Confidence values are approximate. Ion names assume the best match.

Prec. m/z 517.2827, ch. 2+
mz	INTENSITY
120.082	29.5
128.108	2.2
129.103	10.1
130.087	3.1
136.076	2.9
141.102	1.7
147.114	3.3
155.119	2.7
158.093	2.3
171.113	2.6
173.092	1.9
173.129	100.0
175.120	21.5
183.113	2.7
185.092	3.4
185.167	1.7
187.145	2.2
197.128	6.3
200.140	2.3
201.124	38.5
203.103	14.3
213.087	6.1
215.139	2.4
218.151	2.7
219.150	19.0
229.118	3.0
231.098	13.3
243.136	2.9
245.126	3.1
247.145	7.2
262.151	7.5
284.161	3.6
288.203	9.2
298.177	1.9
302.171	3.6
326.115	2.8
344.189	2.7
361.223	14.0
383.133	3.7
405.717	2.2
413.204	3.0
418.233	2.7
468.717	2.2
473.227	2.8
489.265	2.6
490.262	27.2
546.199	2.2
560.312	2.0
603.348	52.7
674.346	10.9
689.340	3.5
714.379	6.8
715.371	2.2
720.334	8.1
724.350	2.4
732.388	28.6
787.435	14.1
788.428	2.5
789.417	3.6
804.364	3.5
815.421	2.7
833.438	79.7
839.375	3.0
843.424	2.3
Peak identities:
y1 +R: 175.120
y2 +S: 262.151
y3 +V: 361.223
y4 +E: 490.262
y5 +L: 603.348
y6 +E: 732.388
y7 +T: 833.438
b2 +SL: 201.124
b3 +T: 302.171
y1-17: 158.093
y2-17: 245.126
y3-17: 344.189
y6-18: 714.379
y6-17: 715.371
y7-18: 815.421
b2-18: 183.113
b3-18: 284.161
b4-18: 413.204
a2: 173.129
int LT-28: 187.145
int LT-18: 197.128
int TE-28: 203.103
int TE-18: 213.087
int LT: 215.139
int EV: 229.118
int TE: 231.098
int EL: 243.136
int TELE: 473.227
Hits:
1. SLTELEVSR [almost certain]
Mods: none | Molecular formula: C43H76N12O17 | Monoisotopic mass: 1032.5451 Da | Explained intensity: 71% | Cleavages seen: 7 of 8 | Neutral mass: 1032.551 Da

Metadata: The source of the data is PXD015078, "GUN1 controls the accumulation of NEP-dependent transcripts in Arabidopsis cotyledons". Source organism: Arabidopsis thaliana. Soluble proteins from ground 6 DAS seedlings in HEPES buffer, short SDS-PAGE, in-gel trypsin digestion; nanoLC on a 40 cm C18 column, 60 min gradient, Q Exactive HF DDA (top 30). The sample: strain: Col-0; genotype: wild type; material: seedlings (cotyledons); treatment: lincomycin; time: 6 days after sowing; extract: soluble protein fraction. For digestion, trypsin was used.